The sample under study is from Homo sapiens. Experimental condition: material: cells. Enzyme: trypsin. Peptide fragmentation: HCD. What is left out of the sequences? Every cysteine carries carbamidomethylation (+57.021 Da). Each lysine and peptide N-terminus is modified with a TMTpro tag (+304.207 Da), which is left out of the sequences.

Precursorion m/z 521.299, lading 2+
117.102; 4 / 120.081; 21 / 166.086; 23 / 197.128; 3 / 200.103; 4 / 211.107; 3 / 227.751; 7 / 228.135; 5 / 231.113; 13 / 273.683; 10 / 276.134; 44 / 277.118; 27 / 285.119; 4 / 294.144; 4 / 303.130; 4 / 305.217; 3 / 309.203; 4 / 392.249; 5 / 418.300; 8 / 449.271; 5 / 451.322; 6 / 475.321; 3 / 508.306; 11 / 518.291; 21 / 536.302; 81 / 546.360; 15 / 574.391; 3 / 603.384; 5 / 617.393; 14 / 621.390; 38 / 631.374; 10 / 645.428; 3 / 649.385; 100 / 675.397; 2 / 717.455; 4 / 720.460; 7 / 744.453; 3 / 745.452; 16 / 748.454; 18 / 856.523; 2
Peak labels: immonium F 120.081 | y(1) 166.086 | int(VQ) 228.135 | y(2)-H2O 276.134 | y(2)-NH3 277.118 | y(2) 294.144 | tag ion 305.217 | b(1) 392.249 | b(2) 449.271 | a(3) 508.306 | b(3)-H2O 518.291 | b(3) 536.302 | a(4) 621.390 | b(4)-H2O 631.374 | b(4) 649.385 | a(5) 720.460 | b(5) 748.454
Possible sequences: {"SGSLVQF": "99%"}
Modifications: only the fixed ones
Molecular formula: C41[13C]7H77N9[15N]2O14
Bonds covered: 6 of 6
Species: Homo sapiens
Specificity: one end was not made by the enzyme
Stretches of unproven order: none